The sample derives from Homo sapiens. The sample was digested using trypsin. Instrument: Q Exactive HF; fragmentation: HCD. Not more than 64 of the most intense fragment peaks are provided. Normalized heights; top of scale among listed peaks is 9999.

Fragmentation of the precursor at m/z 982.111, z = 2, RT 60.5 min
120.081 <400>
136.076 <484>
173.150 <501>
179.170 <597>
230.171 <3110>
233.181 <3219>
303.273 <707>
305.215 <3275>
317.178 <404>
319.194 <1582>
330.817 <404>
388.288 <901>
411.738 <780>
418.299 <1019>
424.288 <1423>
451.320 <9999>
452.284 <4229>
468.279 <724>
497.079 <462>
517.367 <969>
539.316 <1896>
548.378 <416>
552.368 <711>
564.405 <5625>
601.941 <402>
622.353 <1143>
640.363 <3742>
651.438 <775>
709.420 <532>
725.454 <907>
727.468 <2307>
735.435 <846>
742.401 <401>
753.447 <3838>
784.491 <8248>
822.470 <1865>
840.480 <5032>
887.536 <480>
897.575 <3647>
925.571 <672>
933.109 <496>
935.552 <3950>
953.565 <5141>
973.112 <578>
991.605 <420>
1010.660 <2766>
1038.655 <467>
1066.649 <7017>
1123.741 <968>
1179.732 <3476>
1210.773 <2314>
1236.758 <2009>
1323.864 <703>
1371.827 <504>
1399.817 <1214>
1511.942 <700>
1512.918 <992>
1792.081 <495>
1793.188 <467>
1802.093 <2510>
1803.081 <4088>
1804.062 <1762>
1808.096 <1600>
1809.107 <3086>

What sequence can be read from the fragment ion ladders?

The uncharged mass of the precursor at m/z 982.111 (2+) is 1962.207 Da.

y ladder from the C-terminus, baseline water + proton = 19.018:
y1 451.320: +432.302 = K(+304.21)
y2 564.405: +113.085 = L/I
y3 727.468: +163.063 = Y
y4 784.491: +57.023 = G
y5 897.575: +113.084 = L/I
y6 1010.660: +113.085 = L/I
y7 1123.741: +113.081 = L/I
y8 1210.773: +87.032 = S
y9 1323.864: +113.091 = L/I
y11 1511.942: +188.078 = a mass that would fit G + M, or S + T
Gap between the last y ion and the whole peptide (MH+): 451.27 = F with the terminal +304.21

Stepping through the b ions from the N-terminus, beginning from a proton (1.007):
b1 452.284: +451.277 = F with the terminal +304.21
b2 539.316: +87.032 = S
b3 640.363: +101.047 = T
b4 753.447: +113.084 = L/I
b5 840.480: +87.033 = S
b6 953.565: +113.085 = L/I
b7 1066.649: +113.084 = L/I
b8 1179.732: +113.083 = L/I
b9 1236.758: +57.026 = G
b10 1399.817: +163.059 = Y
How far from the last b ion to MH+ minus water? 545.39 = a mass that would fit K(+304.21) + L/I

The peptide that matches is (tmtpro)-FSTLSLLLGYLK(tmtpro), with a calculated mass of 1962.205 Da. Note that the steps do not separate L from I.

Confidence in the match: 99%
Assigned peaks:
120.081: F immonium
136.076: Y immonium
305.215: intact tag
424.288: a(1)
451.320: y(1)
452.284: b(1)
539.316: b(2)
564.405: y(2)
622.353: b(3)-H2O
640.363: b(3)
725.454: a(4)
727.468: y(3)
735.435: b(4)-H2O
753.447: b(4)
784.491: y(4)
822.470: b(5)-H2O
840.480: b(5)
897.575: y(5)
925.571: a(6)
935.552: b(6)-H2O
953.565: b(6)
973.112: precursor-H2O(2+)
1010.660: y(6)
1038.655: a(7)
1066.649: b(7)
1123.741: y(7)
1179.732: b(8)
1210.773: y(8)
1236.758: b(9)
1323.864: y(9)
1371.827: a(10)
1399.817: b(10)
1511.942: y(11)